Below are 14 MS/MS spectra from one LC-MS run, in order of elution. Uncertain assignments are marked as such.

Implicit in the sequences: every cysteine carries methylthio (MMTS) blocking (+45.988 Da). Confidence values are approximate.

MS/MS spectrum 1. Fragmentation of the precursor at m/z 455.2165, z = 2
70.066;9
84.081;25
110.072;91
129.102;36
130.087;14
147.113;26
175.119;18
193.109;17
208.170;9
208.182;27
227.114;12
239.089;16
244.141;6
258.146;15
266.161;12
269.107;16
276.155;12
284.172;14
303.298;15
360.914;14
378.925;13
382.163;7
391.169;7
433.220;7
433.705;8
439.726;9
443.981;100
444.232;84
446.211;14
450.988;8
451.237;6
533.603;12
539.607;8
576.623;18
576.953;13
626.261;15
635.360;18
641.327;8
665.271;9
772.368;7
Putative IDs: {"HMDLEHK": "95%"}
Mods: none | Cleavages seen: 4 of 6 | Species: Mus musculus
Matched peaks: {"y_1": 147.113, "y_2": 284.172, "y_5": 641.327, "y_6": 772.368, "b_2": 269.107, "b_5": 626.261, "b_6++": 382.163, "y_1-H2O": 129.102, "y_1-NH3": 130.087, "y_2-H2O": 266.161, "prec-H2O++": 446.211, "imm. K-NH3": 84.081, "imm. H": 110.072}

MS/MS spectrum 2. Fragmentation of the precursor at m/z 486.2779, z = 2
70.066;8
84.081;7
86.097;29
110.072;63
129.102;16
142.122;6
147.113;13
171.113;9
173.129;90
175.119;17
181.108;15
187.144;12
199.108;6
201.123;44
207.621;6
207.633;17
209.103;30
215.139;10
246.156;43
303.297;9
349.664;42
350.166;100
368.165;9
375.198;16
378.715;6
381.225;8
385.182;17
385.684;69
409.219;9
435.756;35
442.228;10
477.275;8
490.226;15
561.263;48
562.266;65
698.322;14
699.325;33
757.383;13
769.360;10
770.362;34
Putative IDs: {"TPQEGALKK": "90%"}
Mods: none | Cleavages seen: 3 of 8 | Species: Mus musculus
Matched peaks: {"y_1": 147.113, "y_8++": 435.756, "b_2": 199.108, "y_1-H2O": 129.102, "y_7-NH3++": 378.715, "a_2": 171.113, "prec-H2O++": 477.275, "imm. P": 70.066, "imm. K-NH3": 84.081, "imm. L/I": 86.097}
Probable co-eluting peptide: SLAHADEAR (2+), giving y_1 175.119, b_2 201.123, y_2 246.156, y_3 375.198, b_4 409.219, y_4 490.226, y_5 561.263, y_6 698.322, y_7 769.360

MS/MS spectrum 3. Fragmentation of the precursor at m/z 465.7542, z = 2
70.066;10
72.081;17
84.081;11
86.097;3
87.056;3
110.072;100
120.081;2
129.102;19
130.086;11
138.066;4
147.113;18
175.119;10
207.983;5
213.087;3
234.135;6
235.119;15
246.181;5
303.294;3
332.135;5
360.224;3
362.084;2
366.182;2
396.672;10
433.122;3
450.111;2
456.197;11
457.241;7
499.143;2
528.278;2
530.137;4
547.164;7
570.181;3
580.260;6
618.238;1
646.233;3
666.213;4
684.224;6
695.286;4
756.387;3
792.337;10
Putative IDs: {"RIEEIDR": "85%"}
Mods: none | Cleavages seen: 2 of 6 | Species: Mus musculus
Matched peaks: {"y_1": 175.119, "b_4": 528.278, "b_6": 756.387, "prec-NH3++": 457.241, "imm. L/I": 86.097}
Probable co-eluting peptide: HPDCANVK (2+), giving y_1 147.113, b_2 235.119, y_2 246.181, y_3 360.224, b_4 499.143, b_5 570.181, y_5 580.260, b_6 684.224, y_6 695.286, y_7 792.337

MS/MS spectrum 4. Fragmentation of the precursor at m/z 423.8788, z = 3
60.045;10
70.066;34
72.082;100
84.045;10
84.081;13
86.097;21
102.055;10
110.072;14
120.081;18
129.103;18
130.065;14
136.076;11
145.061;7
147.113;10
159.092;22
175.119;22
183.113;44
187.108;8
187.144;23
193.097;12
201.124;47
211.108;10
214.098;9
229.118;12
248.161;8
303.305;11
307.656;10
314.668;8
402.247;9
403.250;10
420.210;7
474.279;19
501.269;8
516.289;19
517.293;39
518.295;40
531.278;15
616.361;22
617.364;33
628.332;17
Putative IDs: {"SGGGHFVPPGETK": "90%"}
Mods: none | Cleavages seen: 5 of 12 | Species: Mus musculus
Matched peaks: {"y_1": 147.113, "y_2": 248.161, "y_5": 531.278, "y_6": 628.332, "y_6++": 314.668, "b_2": 145.061, "y_1-H2O": 129.103, "a_1": 60.045, "imm. P": 70.066, "imm. V": 72.082, "imm. E-H2O": 84.045, "imm. K-NH3": 84.081, "imm. E": 102.055, "imm. H": 110.072, "imm. F": 120.081}

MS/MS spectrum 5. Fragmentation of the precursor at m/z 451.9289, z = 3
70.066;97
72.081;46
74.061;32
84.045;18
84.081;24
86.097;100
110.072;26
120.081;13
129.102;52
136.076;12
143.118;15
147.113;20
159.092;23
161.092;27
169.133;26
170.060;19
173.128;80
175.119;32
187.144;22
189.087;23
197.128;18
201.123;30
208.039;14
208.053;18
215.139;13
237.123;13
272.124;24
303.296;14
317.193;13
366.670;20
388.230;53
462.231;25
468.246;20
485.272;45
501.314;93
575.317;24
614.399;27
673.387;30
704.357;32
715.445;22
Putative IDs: {"KVEQPVGEGLAVK": "90%"}
Mods: none | Cleavages seen: 3 of 12 | Species: Mus musculus
Matched peaks: {"y_1": 147.113, "y_1++": 74.061, "y_7": 673.387, "b_4": 485.272, "y_1-H2O": 129.102, "b_4-NH3": 468.246, "imm. P": 70.066, "imm. V": 72.081, "imm. E-H2O": 84.045, "imm. K-NH3": 84.081, "imm. L/I": 86.097}
Probable co-eluting peptide: TSTILAAAR (2+), giving y_1 175.119, b_2 189.087, y_3 317.193, y_4 388.230, y_5 501.314, y_6 614.399, y_7 715.445

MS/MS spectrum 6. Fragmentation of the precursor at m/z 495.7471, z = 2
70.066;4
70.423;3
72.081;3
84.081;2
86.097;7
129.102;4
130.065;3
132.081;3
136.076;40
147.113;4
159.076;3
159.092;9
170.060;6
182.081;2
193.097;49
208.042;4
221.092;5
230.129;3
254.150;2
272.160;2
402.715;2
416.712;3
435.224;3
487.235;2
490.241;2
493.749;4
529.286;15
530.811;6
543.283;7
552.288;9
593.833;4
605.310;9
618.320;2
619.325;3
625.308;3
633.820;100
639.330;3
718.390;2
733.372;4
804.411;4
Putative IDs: {"WANETLEK": "90%"}
Mods: none | Cleavages seen: 4 of 7 | Species: Mus musculus
Matched peaks: {"y_1": 147.113, "y_5": 619.325, "y_6": 733.372, "y_7": 804.411, "y_7++": 402.715, "y_1-H2O": 129.102, "a_2": 230.129, "prec-NH3++": 487.235, "imm. K-NH3": 84.081, "imm. L/I": 86.097, "imm. W": 159.092}

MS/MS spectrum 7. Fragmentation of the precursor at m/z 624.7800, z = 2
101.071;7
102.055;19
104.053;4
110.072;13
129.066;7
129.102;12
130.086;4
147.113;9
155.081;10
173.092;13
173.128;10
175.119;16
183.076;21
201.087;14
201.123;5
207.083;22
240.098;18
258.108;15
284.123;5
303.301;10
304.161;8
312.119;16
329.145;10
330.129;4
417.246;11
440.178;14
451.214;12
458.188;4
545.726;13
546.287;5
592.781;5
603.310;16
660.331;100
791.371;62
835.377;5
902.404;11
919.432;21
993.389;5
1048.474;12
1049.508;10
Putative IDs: {"EAEQMGGELER": "99%"}
Mods: none | Cleavages seen: 9 of 10 | Species: Mus musculus
Matched peaks: {"y_1": 175.119, "y_2": 304.161, "y_3": 417.246, "y_4": 546.287, "y_5": 603.310, "y_6": 660.331, "y_7": 791.371, "y_8": 919.432, "y_9": 1048.474, "b_2": 201.087, "b_3": 330.129, "b_4": 458.188, "y_8-NH3": 902.404, "y_8-H2O++": 451.214, "b_2-H2O": 183.076, "b_3-H2O": 312.119, "b_4-H2O": 440.178, "a_1": 102.055, "a_2": 173.092, "EQ-H2O internal": 240.098, "EQ internal": 258.108, "AEQ internal": 329.145, "imm. Q": 101.071, "imm. M": 104.053}

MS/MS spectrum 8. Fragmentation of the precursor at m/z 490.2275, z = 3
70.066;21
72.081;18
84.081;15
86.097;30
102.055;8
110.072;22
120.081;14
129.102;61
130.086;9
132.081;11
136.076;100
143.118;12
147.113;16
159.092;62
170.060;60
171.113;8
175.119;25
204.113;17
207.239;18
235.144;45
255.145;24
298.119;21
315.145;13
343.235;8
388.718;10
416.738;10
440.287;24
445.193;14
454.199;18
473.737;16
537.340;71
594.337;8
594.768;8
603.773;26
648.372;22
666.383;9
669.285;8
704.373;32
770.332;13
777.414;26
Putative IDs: {"YVGLEHTESYDR": "90%"}
Mods: none | Cleavages seen: 5 of 11 | Species: Mus musculus
Matched peaks: {"y_1": 175.119, "y_5": 669.285, "y_6": 770.332, "y_7++": 454.199, "y_10++": 603.773, "y_7-H2O++": 445.193, "y_10-H2O++": 594.768, "a_2": 235.144, "imm. V": 72.081, "imm. L/I": 86.097, "imm. E": 102.055, "imm. H": 110.072, "imm. Y": 136.076}
Probable co-eluting peptide: WQEPPPVK (2+), giving y_1 147.113, b_2 315.145, y_3 343.235, y_4 440.287, y_5 537.340, y_6 666.383

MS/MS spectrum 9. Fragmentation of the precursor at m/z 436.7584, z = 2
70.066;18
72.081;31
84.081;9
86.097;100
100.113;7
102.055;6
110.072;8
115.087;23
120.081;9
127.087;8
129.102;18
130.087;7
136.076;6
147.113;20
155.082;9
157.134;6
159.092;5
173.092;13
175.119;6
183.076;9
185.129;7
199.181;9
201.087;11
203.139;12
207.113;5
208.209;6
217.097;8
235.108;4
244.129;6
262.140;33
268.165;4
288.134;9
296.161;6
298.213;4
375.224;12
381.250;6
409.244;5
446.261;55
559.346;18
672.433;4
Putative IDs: {"EALIAIDK": "99%"}
Mods: none | Cleavages seen: 6 of 7 | Species: Mus musculus
Matched peaks: {"y_1": 147.113, "y_2": 262.140, "y_3": 375.224, "y_4": 446.261, "y_5": 559.346, "y_6": 672.433, "b_2": 201.087, "y_1-H2O": 129.102, "y_1-NH3": 130.087, "y_2-H2O": 244.129, "b_2-H2O": 183.076, "b_3-H2O": 296.161, "b_4-H2O": 409.244, "a_1": 102.055, "a_2": 173.092, "AL-CO internal": 157.134, "AL internal": 185.129, "ALI internal": 298.213, "imm. K-NH3": 84.081, "imm. L/I": 86.097}

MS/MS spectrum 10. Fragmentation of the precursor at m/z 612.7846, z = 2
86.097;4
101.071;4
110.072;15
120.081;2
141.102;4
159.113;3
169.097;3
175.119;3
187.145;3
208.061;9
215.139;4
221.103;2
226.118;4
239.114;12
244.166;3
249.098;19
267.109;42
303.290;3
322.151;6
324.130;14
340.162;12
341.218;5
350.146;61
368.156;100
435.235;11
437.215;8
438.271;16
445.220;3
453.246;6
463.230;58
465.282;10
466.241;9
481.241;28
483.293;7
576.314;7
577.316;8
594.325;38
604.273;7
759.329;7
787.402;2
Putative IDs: {"RCQLPDGSFR": "60%"}
Matched peaks: {"y_1": 175.119, "y_4": 466.241, "b_6": 759.329, "prec-NH3++": 604.273, "imm. L/I": 86.097, "imm. Q": 101.071, "imm. F": 120.081}

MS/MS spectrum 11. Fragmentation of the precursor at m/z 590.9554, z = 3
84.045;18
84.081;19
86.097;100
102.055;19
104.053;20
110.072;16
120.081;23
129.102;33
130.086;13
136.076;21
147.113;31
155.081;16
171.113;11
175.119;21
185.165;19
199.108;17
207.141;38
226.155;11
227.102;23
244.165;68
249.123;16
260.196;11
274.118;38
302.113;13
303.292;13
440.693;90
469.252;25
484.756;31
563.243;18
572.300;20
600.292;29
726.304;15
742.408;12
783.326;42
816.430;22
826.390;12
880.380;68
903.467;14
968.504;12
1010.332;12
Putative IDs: {"RSPQMPEEPLDMNVK": "90%"}
Mods: none | Cleavages seen: 5 of 14 | Species: Mus musculus
Matched peaks: {"y_1": 147.113, "y_7": 816.430, "b_4": 469.252, "b_5": 600.292, "b_7": 826.390, "y_1-H2O": 129.102, "y_1-NH3": 130.086, "a_5": 572.300, "imm. E-H2O": 84.045, "imm. K-NH3": 84.081, "imm. L/I": 86.097, "imm. E": 102.055, "imm. M": 104.053}

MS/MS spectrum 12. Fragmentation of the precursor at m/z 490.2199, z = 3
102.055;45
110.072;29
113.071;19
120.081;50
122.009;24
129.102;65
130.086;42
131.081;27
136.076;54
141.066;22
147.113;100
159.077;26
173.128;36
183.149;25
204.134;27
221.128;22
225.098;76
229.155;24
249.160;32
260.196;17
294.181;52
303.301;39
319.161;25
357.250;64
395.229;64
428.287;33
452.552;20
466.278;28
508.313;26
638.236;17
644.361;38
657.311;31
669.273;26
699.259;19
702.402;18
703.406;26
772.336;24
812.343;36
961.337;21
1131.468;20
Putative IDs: {"ISHTEEDCLTFK": "99%"}
Mods: only the fixed ones | Cleavages seen: 7 of 11 | Species: Mus musculus
Matched peaks: {"y_1": 147.113, "y_2": 294.181, "y_3": 395.229, "y_4": 508.313, "y_5": 657.311, "y_6": 772.336, "y_9": 1131.468, "b_7": 812.343, "b_8": 961.337, "y_1-H2O": 129.102, "y_1-NH3": 130.086, "y_11-H2O++": 669.273, "a_2": 173.128, "SH internal": 225.098, "imm. E": 102.055, "imm. H": 110.072, "imm. F": 120.081}

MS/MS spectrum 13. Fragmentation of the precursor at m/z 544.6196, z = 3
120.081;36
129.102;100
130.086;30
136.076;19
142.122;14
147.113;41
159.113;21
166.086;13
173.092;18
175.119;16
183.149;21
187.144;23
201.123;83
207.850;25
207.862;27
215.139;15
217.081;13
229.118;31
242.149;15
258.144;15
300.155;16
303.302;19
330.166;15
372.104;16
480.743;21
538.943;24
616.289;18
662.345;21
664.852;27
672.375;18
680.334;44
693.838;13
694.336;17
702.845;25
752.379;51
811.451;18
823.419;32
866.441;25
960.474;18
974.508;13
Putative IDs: {"KVEAIMHAFESLEK": "90%"}
Mods: none | Cleavages seen: 5 of 13 | Species: Mus musculus
Matched peaks: {"y_1": 147.113, "y_6": 752.379, "y_7": 823.419, "y_8": 960.474, "y_8++": 480.743, "y_12++": 702.845, "b_6": 672.375, "y_1-H2O": 129.102, "y_1-NH3": 130.086, "y_2-H2O": 258.144, "y_12-H2O++": 693.838, "y_12-NH3++": 694.336, "prec-NH3+++": 538.943, "VEA internal": 300.155, "ESL internal": 330.166, "imm. F": 120.081}

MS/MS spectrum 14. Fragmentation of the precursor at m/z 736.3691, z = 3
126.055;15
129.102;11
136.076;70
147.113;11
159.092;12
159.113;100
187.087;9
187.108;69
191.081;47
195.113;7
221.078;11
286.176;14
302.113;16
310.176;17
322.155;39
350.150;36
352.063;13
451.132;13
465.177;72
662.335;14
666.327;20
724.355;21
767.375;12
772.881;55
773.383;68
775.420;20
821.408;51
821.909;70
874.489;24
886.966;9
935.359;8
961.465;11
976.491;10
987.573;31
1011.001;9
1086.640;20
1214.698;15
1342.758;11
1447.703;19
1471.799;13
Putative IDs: {"SVVCSDVEQQVIVIEEEKK": "99%"}
Mods: only the fixed ones | Cleavages seen: 12 of 18 | Species: Mus musculus
Matched peaks: {"y_1": 147.113, "y_5": 662.335, "y_6": 775.420, "y_7": 874.489, "y_8": 987.573, "y_9": 1086.640, "y_10": 1214.698, "y_11": 1342.758, "y_12": 1471.799, "y_15++": 886.966, "y_16++": 961.465, "y_17++": 1011.001, "b_2": 187.108, "b_3": 286.176, "y_1-H2O": 129.102, "a_2": 159.113, "CSD internal": 352.063, "VCSD internal": 451.132}

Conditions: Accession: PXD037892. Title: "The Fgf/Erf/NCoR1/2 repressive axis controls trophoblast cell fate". The biological material was derived from Mus musculus. Anti-FLAG M2 co-immunoprecipitation from nuclear extracts of Tbl1x-3xFlag trophoblast stem cells; on-bead trypsin/LysC digestion; nano RSLC coupled to Orbitrap Fusion Lumos or Q Exactive HF. Conditions of this sample: strain: TSGFP trophoblast stem cell line; material: trophoblast stem cells; genotype: Tbl1x-3xFlag overexpression; treatment: PD0325901; dose: 3 µM; extract: anti-FLAG co-immunoprecipitation of nuclear extract, on-bead digest; method: Q Exactive HF. The proteins had been digested by trypsin. Fragmentation: HCD.